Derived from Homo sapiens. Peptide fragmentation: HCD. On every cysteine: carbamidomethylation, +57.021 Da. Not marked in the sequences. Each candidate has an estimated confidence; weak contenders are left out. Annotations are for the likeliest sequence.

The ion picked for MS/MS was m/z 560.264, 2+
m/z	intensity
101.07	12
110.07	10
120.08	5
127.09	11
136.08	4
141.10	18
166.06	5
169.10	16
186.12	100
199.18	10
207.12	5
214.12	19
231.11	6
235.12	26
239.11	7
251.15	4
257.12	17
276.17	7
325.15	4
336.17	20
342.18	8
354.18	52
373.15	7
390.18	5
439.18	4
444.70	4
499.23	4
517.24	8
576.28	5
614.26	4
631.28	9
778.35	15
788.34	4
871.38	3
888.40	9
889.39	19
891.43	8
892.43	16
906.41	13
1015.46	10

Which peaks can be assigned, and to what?
257.12 -> y2, 354.18 -> y3, 517.24 -> y4, 631.28 -> y5, 778.35 -> y6, 906.41 -> y7, 214.12 -> b2, 342.18 -> b3, 239.11 -> y2-H2O, 336.17 -> y3-H2O, 499.23 -> y4-H2O, 614.26 -> y5-NH3, 888.40 -> y7-H2O, 889.39 -> y7-NH3, 444.70 -> y7-H2O 2+, 325.15 -> b3-NH3, 186.12 -> a2, 207.12 -> internal PH-CO, 235.12 -> internal PH, 390.18 -> internal QFN, 101.07 -> Imm-Q, 110.07 -> Imm-H, 120.08 -> Imm-F, 136.08 -> Imm-Y

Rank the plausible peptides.
#1 NVQFNYPHT (prob. 0.99)

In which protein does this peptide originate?
Inter-alpha-trypsin inhibitor heavy chain H2 (ITIH2, P19823), residues 500 to 508.

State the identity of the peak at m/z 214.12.
What appears at m/z 214.12 is b2, namely the first 2 residues (NV), charge 1+.